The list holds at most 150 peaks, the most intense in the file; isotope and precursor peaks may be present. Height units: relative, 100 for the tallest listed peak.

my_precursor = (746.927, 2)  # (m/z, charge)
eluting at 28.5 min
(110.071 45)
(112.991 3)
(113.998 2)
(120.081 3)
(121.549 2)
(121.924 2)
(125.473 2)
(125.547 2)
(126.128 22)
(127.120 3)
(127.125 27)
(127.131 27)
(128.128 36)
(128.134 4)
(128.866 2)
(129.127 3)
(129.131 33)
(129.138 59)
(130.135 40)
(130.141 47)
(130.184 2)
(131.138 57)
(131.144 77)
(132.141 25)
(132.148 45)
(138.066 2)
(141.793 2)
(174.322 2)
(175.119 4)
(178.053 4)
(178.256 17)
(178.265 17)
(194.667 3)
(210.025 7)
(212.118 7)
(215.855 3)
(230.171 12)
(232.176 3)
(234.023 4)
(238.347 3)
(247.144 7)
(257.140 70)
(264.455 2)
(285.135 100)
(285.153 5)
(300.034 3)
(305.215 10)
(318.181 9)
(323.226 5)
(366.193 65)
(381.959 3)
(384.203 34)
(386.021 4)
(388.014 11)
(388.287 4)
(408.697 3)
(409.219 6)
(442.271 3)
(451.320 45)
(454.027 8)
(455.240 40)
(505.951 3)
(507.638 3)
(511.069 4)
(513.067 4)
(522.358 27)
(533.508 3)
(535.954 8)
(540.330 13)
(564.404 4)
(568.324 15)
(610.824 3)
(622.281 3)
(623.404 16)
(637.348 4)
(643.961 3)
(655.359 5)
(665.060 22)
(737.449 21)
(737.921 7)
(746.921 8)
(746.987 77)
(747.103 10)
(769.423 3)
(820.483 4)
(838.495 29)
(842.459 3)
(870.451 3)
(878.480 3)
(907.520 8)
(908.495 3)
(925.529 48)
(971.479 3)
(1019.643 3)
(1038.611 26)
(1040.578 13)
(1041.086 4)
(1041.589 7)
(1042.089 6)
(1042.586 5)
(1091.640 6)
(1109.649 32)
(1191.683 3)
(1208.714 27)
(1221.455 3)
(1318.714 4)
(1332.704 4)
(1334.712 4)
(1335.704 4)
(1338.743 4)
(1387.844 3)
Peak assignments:
451.320: y1 +K[TMTpro]
522.358: y2 +A
623.404: y3 +T
737.449: y4 +N
838.495: y5 +T
925.529: y6 +S
1038.611: y7 +L
1109.649: y8 +A
1208.714: y9 +V
285.135: b2 +HF
384.203: b3 +V
455.240: b4 +A
568.324: b5 +L
655.359: b6 +S
870.451: b8 +TN
820.483: y5-H2O
907.520: y6-H2O
908.495: y6-NH3
1091.640: y8-H2O
1191.683: y9-NH3
366.193: b3-H2O
637.348: b6-H2O
257.140: a2
540.330: a5
737.921: prec-H2O(2+)
247.144: int(FV)
318.181: int(FVA)
110.071: imm(H)
120.081: imm(F)
305.215: intact tag
126.128: reporter ion
127.120: reporter ion
127.125: reporter ion
127.131: reporter ion
128.128: reporter ion
128.134: reporter ion
129.127: reporter ion
129.131: reporter ion
129.138: reporter ion
130.135: reporter ion
130.141: reporter ion
131.138: reporter ion
131.144: reporter ion
132.141: reporter ion
132.148: reporter ion
ID: HFVALSTNTAK[TMTpro] - 0.99
Elemental formula: C61[13C]7H110N16[15N]2O19
Measured neutral mass: 1491.839 Da
Order not shown by the fragments: H1-F2

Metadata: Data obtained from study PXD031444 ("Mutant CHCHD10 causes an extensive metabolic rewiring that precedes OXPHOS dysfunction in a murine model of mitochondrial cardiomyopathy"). organism=Mus musculus. Conditions of this sample: material: heart. The digest was prepared with trypsin. Recorded with HCD fragmentation (instrument: Orbitrap Fusion Lumos).